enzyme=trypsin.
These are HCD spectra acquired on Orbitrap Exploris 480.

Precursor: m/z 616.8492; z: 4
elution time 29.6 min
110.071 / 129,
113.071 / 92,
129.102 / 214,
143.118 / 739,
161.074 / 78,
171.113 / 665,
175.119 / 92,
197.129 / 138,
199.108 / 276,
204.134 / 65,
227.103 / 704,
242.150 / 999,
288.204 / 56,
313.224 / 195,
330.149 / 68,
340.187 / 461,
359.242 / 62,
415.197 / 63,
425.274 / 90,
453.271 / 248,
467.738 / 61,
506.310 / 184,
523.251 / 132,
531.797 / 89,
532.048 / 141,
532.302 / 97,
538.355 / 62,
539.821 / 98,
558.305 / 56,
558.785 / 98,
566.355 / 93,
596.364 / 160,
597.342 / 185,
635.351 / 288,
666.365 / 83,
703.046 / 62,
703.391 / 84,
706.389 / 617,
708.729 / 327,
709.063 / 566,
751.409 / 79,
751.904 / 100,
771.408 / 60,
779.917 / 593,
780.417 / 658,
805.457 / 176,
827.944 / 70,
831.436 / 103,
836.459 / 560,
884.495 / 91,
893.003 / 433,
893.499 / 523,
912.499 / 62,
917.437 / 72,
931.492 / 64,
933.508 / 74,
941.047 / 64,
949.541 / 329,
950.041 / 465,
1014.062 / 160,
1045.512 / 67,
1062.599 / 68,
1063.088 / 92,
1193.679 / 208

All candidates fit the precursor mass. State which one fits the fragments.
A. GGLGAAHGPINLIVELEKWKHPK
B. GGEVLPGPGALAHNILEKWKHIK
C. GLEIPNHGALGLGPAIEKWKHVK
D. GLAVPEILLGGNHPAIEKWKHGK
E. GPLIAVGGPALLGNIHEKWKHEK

It's D: GLAVPEILLGGNHPAIEKWKHGK. The number of matched b and y ions is 1 for A, 0 for B, 2 for C, 14 for D and 1 for E.

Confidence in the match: firm, 99%
Interpreted peaks: 242.150 b3, 143.118 a2, 227.103 internal PE, 171.113 b2, 780.417 y14^2 iso1, 779.917 y14^2, 709.063 b20^3 iso1, 836.459 y15^2, 893.499 y16^2 iso1, 950.041 y17^2 iso1, 340.187 internal PEI, 893.003 y16^2, 949.541 y17^2, 708.729 b20^3, 199.108 internal PE-CO, 453.271 internal PEIL, 129.102 y1-H2O, 1193.679 y10, 597.342 y10^2, 1014.062 y18^2, 197.129 internal VP, 110.071 H immonium, 751.904 y13^2 iso1, 566.355 internal PEILL, 884.495 y16-NH3^2, 751.409 y13^2, 827.944 y15-NH3^2, 1062.599 b20^2, 204.134 y2, 912.499 y7, 771.408 y14-NH3^2
Likely co-fragmented peptide: GMKEKDVEQVAEFIAR/3 at m/z 617.32, with 175.119 y1, 359.242 y3, 506.310 y4, 635.351 y5, 706.389 y6, 805.457 y7, 917.437 b8, 933.508 y8